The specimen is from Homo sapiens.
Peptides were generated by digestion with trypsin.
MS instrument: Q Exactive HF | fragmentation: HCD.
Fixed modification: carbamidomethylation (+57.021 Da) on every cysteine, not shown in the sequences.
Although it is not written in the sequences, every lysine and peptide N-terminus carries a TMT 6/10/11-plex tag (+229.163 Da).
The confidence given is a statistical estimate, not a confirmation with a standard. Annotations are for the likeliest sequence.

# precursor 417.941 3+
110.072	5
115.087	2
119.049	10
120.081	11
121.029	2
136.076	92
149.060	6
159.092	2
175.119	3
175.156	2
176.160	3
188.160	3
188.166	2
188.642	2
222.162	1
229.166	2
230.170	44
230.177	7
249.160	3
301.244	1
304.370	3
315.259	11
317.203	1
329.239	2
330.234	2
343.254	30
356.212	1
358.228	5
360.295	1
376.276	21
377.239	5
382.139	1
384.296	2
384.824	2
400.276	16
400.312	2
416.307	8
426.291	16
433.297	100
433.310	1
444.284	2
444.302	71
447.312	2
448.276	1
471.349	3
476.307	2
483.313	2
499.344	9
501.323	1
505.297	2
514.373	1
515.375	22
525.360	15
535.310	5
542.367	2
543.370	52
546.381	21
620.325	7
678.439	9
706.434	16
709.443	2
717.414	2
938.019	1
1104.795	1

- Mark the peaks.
  y1 = 376.276, y1 2+ = 188.642, y2 = 433.297, y3 = 546.381, y4 = 709.443, b1 = 343.254, b2 = 444.302, b3 = 543.370, b4 = 706.434, b2-H2O = 426.291, b3-H2O = 525.360, a1 = 315.259, a2 = 416.307, a3 = 515.375, a4 = 678.439, imm Y = 136.076, intact tag = 230.170

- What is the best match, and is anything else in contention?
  {"LTVYLGK": "95%"}

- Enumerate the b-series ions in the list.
  b1, b2, b3 and b4.

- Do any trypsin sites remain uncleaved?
  None were missed.

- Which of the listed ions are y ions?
  y1, y2, y3 and y4.